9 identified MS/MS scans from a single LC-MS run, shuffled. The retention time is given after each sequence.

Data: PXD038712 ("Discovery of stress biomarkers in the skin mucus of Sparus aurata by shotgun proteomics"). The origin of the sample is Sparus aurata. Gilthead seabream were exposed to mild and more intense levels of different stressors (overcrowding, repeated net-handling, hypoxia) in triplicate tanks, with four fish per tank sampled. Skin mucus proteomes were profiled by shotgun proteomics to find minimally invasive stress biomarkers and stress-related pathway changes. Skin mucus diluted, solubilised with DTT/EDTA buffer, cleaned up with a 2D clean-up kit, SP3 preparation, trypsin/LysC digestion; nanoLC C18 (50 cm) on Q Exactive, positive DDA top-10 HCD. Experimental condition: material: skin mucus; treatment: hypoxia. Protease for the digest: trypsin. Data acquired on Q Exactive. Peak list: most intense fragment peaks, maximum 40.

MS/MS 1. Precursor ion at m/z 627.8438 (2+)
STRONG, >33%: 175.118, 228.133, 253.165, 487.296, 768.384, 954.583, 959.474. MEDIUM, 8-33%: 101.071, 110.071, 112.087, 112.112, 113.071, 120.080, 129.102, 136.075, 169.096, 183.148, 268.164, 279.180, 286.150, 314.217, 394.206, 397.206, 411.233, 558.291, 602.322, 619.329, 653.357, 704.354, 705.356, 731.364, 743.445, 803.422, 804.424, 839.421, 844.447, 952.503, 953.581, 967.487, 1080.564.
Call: (pyro)-QLARRC(cam)AQLR (prob. 0.85)
Explained peaks: {"y4": 487.296, "y1": 175.118, "b6": 768.384, "b7": 839.421, "precursor-NH3 2+": 619.329, "a3": 268.164, "b9": 1080.564, "b8": 967.487, "Imm-Q": 101.071, "y6": 803.422, "Imm-R-NH3": 112.087}
tR = 77.7 min

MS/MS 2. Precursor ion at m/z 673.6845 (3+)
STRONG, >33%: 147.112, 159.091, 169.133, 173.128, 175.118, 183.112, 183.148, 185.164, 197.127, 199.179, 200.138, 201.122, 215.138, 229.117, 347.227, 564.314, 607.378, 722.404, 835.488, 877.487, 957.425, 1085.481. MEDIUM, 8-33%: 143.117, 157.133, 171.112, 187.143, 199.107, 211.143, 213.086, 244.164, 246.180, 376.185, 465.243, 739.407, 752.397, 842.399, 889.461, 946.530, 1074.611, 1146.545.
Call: LVDHVYDDQVIDFLTVK (prob. 0.99)
Explained peaks: {"y7": 835.488, "y1": 147.112, "y6": 722.404, "b9": 1085.481, "a2": 185.164, "b5": 564.314, "b8": 957.425, "y5": 607.378, "y3": 347.227, "internal-IDF": 376.185, "b7": 842.399, "y2": 246.180, "b4": 465.243}
tR = 139.1 min

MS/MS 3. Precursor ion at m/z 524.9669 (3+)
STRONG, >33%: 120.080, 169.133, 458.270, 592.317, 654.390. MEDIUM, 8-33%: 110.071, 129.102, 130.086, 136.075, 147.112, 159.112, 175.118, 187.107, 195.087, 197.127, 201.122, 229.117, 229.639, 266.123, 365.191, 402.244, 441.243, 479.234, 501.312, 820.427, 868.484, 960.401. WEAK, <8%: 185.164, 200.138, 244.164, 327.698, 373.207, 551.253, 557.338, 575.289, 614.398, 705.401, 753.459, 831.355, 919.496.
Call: GHAVNLLDVPVPVSR (prob. 0.99)
Explained peaks: {"y6": 654.390, "y4": 458.270, "b6": 592.317, "internal-VP-CO": 169.133, "b8": 820.427, "internal-VP": 197.127, "y1": 175.118, "Imm-H": 110.071, "internal-VS-CO": 159.112, "b3": 266.123, "y8": 868.484, "b5": 479.234, "y4-NH3": 441.243, "b4": 365.191, "b2": 195.087, "internal-VS": 187.107, "internal-LD-CO": 201.122, "y4 2+": 229.639, "internal-LD": 229.117, "y7": 753.459, "y5": 557.338, "b9": 919.496, "b6-NH3": 575.289, "b7": 705.401, "y6 2+": 327.698}
tR = 96.2 min

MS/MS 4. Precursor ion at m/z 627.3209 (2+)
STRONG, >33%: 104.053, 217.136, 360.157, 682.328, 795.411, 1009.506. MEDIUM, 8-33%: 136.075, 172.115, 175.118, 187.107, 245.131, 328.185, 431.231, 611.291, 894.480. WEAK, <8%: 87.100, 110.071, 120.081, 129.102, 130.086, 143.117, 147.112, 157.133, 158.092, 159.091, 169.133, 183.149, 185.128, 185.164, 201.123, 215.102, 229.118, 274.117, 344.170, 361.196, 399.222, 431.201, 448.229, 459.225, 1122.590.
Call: MIDVIAYSWR (prob. 0.99)
Explained peaks: {"a2": 217.136, "y8": 1009.506, "b3": 360.157, "y5": 682.328, "y6": 795.411, "Imm-M": 104.053, "b2": 245.131, "y7": 894.480, "y4": 611.291, "y1": 175.118, "internal-IDV": 328.185, "a4": 431.231, "internal-DV-CO": 187.107, "Imm-Y": 136.075, "internal-ID": 229.118, "y3": 448.229, "b4": 459.225, "Imm-W": 159.091, "internal-DVIA": 399.222, "internal-ID-CO": 201.123, "internal-IA": 185.128, "y2-NH3": 344.170, "y9": 1122.590, "internal-DV": 215.102, "internal-IA-CO": 157.133, "y3-NH3": 431.201, "internal-SW": 274.117, "y2": 361.196, "y1-NH3": 158.092}
tR = 123.2 min

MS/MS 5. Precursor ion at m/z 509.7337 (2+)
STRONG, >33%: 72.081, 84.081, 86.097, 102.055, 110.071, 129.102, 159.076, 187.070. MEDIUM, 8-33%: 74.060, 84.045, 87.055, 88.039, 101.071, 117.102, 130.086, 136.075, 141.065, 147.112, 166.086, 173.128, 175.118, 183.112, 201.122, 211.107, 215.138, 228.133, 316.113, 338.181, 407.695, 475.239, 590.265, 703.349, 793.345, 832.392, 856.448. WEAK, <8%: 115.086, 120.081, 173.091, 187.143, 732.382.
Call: DAELDHYR (prob. 0.99)
Explained peaks: {"Imm-L/I": 86.097, "a2": 159.076, "b2": 187.070, "Imm-H": 110.071, "Imm-E": 102.055, "y1": 175.118, "Imm-E-H2O": 84.045, "y3": 475.239, "y4": 590.265, "Imm-Y": 136.075, "a1": 88.039, "b3": 316.113, "y5": 703.349, "y6-H2O 2+": 407.695, "y2": 338.181, "y6": 832.392}
tR = 25.5 min

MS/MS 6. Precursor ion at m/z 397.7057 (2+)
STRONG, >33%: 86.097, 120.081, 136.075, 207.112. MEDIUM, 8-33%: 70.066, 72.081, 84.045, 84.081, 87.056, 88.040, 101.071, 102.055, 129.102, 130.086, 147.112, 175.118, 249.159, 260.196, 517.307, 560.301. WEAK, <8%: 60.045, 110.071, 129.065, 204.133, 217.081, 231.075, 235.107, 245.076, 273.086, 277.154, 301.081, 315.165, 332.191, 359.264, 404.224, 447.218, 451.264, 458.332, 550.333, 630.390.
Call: SFLDQGK (prob. 0.99)
Explained peaks: {"Imm-L/I": 86.097, "Imm-F": 120.081, "a2": 207.112, "y1": 147.112, "y1-H2O": 129.102, "Imm-K-NH3": 84.081, "y1-NH3": 130.086, "y5": 560.301, "Imm-Q-NH3": 84.045, "Imm-Q": 101.071, "Imm-D": 88.040, "y4": 447.218, "b2": 235.107, "a1": 60.045, "y2": 204.133, "y3-NH3": 315.165, "y3": 332.191}
tR = 38.0 min

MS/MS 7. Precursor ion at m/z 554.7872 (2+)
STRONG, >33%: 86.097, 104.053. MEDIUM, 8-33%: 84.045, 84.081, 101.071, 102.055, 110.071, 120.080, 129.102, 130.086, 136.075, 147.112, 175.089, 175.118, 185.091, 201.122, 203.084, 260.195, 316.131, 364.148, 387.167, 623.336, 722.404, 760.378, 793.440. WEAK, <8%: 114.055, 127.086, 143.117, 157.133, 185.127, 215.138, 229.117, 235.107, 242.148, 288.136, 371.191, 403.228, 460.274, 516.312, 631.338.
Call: (ac)-AAMAVYAELK (prob. 0.99)
Explained peaks: {"Imm-L/I": 86.097, "Imm-M": 104.053, "y1-H2O": 129.102, "y7": 793.440, "b2": 185.091, "Imm-K-NH3": 84.081, "b3": 316.131, "y1": 147.112, "Imm-E-H2O": 84.045, "y1-NH3": 130.086, "Imm-Y": 136.075, "y5": 623.336, "y6": 722.404, "y2": 260.195, "Imm-E": 102.055, "internal-AM-CO": 175.089, "b4": 387.167, "internal-AM": 203.084, "internal-YAE": 364.148, "y4": 460.274, "a3": 288.136, "b1": 114.055, "internal-YA": 235.107}
tR = 136.1 min

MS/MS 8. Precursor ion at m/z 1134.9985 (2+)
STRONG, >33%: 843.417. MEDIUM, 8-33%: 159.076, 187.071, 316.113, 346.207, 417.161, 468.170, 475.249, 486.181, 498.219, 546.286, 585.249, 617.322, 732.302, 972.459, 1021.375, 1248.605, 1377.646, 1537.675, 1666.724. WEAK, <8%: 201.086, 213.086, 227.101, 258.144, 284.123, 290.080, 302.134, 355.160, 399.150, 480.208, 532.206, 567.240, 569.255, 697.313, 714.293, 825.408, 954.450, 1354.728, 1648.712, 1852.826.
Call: DAETSVEC(cam)EIYEPEAAEAQK (prob. 0.99)
Explained peaks: {"y8": 843.417, "y9": 972.459, "y13": 1537.675, "y11": 1248.605, "y14": 1666.724, "b6-H2O": 585.249, "b3": 316.113, "b5-H2O": 486.181, "y6": 617.322, "b2": 187.071, "y3": 346.207, "y5": 546.286, "y12": 1377.646, "a2": 159.076, "b4": 417.161, "internal-PEAAE": 498.219, "y4": 475.249, "b7": 732.302, "b9": 1021.375, "y9-H2O": 954.450, "b4-H2O": 399.150, "b7-H2O": 714.293, "internal-AE": 201.086, "internal-PEAAEA": 569.255, "internal-EC(cam)": 290.080, "internal-EC(cam)EI": 532.206, "y16": 1852.826, "internal-EP": 227.101, "y8-H2O": 825.408, "y14-H2O": 1648.712, "y2-NH3": 258.144, "internal-AET": 302.134, "internal-AET-H2O": 284.123}
tR = 92.3 min

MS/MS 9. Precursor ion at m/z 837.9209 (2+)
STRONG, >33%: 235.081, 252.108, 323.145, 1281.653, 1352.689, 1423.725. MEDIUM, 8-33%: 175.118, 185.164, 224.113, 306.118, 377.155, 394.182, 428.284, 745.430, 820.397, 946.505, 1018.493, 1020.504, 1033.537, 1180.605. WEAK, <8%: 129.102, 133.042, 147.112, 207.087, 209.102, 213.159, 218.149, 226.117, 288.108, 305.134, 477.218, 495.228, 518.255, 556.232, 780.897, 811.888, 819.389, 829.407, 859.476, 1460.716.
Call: NHAATFSSNPQFVVR (prob. 0.99)
Explained peaks: {"b2": 252.108, "b3": 323.145, "y12": 1352.689, "y13": 1423.725, "b2-NH3": 235.081, "y11": 1281.653, "y9": 1033.537, "y10": 1180.605, "b3-NH3": 306.118, "b4": 394.182, "y6": 745.430, "y1": 175.118, "y8": 946.505, "a2": 224.113, "b4-NH3": 377.155, "b3-H2O": 305.134, "y7": 859.476, "b5-H2O": 477.218, "internal-HA": 209.102, "internal-PQ": 226.117, "precursor-NH3 2+": 829.407, "b5": 495.228, "y14 2+": 780.897}
tR = 58.8 min